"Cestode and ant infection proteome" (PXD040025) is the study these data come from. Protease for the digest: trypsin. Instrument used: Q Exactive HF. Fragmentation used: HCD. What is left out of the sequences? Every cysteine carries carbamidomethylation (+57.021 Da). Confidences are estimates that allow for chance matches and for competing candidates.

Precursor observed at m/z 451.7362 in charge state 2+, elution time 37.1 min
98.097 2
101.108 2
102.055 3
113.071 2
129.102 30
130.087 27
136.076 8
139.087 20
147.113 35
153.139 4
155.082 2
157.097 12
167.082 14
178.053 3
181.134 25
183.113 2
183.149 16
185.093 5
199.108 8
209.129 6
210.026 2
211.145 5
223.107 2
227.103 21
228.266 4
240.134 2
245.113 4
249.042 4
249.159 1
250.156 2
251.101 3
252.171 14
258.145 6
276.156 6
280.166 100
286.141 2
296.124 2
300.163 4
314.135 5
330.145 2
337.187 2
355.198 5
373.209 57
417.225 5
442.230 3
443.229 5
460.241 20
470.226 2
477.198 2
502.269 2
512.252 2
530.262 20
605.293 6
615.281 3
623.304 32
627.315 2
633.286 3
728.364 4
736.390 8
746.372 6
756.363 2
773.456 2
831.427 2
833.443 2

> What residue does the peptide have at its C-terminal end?
The residue is lysine (K).

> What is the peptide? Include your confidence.
RCRGPEK
Conf.: fairly high, 90%

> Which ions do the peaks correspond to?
{"101.11": "immonium K", "102.06": "immonium E", "129.10": "y1-H2O", "130.09": "y1-NH3", "147.11": "y1", "258.15": "y2-H2O", "276.16": "y2", "355.20": "y3-H2O", "373.21": "y3", "502.27": "a4", "512.25": "b4-H2O", "530.26": "b4", "627.32": "b5", "728.36": "a6", "756.36": "b6"}

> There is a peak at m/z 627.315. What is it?
Peak m/z 627.315 -> b5: the first 5 residues (RCRGP), charge 1+.

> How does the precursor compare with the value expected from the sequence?
Computed m/z 451.7349, giving +2.9 ppm error.

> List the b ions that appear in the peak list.
b4, b5 and b6.